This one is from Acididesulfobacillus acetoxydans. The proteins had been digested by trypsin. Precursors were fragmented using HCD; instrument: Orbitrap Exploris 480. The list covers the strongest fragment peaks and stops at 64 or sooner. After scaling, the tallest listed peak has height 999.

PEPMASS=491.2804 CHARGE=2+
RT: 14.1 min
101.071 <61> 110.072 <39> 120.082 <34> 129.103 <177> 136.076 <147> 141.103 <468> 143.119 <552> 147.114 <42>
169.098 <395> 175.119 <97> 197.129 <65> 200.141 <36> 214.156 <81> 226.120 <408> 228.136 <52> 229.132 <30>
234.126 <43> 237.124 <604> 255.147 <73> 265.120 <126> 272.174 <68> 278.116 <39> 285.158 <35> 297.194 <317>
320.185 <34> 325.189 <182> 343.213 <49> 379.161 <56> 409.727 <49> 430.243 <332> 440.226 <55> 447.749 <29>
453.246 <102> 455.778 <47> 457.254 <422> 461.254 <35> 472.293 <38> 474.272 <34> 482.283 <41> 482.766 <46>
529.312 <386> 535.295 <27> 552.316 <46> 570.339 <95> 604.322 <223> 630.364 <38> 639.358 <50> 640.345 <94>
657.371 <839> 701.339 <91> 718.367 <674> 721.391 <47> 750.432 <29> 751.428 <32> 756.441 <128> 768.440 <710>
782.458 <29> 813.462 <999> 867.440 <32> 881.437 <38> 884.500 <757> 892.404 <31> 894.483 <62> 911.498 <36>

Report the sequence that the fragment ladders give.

Neutral mass 980.546 Da (precursor m/z 491.2804, 2+).

y ions in order from the C-terminus, measured from water plus a proton (19.018):
y1 175.119: +156.101 = R
y2 272.174: +97.055 = P
y3 343.213: +71.039 = A
y4 430.243: +87.030 = S
y5 529.312: +99.069 = V
y6 657.371: +128.059 = Q
y7 756.441: +99.070 = V
y8 813.462: +57.021 = G
y9 884.500: +71.038 = A
Interval from the last y ion to the full peptide (MH+): 97.05 = P

Reading the b ions from the N-terminus, with a proton (1.007) as the start:
b2 169.098: +168.091 = possibly A + P (order not shown)
b3 226.120: +57.022 = G
b4 325.189: +99.069 = V
b5 453.246: +128.057 = Q
b6 552.316: +99.070 = V

Match = PAGVQVSAPR, mass (calc.) = 980.540 Da.

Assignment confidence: 0.99
Annotated peaks:
* 175.119 = y(1)
* 272.174 = y(2)
* 343.213 = y(3)
* 430.243 = y(4)
* 529.312 = y(5)
* 657.371 = y(6)
* 756.441 = y(7)
* 813.462 = y(8)
* 884.500 = y(9)
* 169.098 = b(2)
* 226.120 = b(3)
* 325.189 = b(4)
* 453.246 = b(5)
* 552.316 = b(6)
* 255.147 = y(2)-17
* 640.345 = y(6)-17
* 320.185 = y(6)-18^2
* 535.295 = b(6)-17
* 141.103 = a(2)
* 297.194 = a(4)
* 482.766 = parent-17^2
* 200.141 = int. VQ-28
* 228.136 = int. VQ
* 285.158 = int. GVQ
* 101.071 = immonium Q